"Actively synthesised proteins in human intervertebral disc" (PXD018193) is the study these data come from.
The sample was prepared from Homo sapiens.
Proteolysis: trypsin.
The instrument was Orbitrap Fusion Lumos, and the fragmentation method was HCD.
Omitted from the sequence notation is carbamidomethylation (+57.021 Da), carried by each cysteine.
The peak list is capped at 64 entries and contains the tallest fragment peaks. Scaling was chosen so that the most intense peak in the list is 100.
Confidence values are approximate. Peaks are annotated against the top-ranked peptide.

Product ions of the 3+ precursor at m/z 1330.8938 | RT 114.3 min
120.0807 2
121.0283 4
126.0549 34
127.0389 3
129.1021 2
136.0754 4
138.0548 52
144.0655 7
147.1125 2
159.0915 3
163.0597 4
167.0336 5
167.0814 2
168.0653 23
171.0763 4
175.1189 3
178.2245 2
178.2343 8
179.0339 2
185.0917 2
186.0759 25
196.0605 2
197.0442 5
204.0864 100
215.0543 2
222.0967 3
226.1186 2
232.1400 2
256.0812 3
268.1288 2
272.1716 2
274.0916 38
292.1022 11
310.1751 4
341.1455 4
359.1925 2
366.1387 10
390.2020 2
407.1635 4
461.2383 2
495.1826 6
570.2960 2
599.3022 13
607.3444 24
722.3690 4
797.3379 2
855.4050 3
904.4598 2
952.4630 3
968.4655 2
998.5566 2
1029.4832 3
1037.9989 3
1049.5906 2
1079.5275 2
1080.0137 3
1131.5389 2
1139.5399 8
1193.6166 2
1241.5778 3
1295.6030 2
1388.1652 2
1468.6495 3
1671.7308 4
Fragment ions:
y1 +K 147.1125
y2 +Y 310.1751
y5 +PSL 607.3444
y6 +D 722.3690
y9 +TLL 1049.5906
b5 797.3379
b11 1468.6495
y1-H2O 129.1021
oxonium HexNAc fragment 138.0548
oxonium HexNAc fragment 144.0655
oxonium HexNAc-2H2O 168.0653
oxonium HexNAc-H2O 186.0759
oxonium HexNAc 204.0864
oxonium NeuAc-H2O 274.0916
oxonium NeuAc 292.1022
oxonium HexHexNAc 366.1387
Y0++ 1037.9989
Y1++ 1139.5399
internal PS-H2O 167.0814
internal PS 185.0917
internal PSLY 461.2383
Imm-F 120.0807
Imm-Y 136.0754
Imm-W 159.0915
Peptide matches:
1) YFWYHN[Glycan:HexNAc4Hex5NeuAc1]DTLLDPSLYK as its M+2 isotope, 0.90
Modifications: an N-glycan of composition HexNAc4Hex5NeuAc1 on N6; Elemental formula: C174H254N26O80; Theoretical neutral mass: 3987.6607 Da; Share of listed intensity explained: 68%; Backbone bonds with an ion: 6 of 15; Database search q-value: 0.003; From protein: Cartilage intermediate layer protein 1 (CILP, O75339); Stretches of unproven order: Y1-H5, N6-D7, T8-L10, P12-L14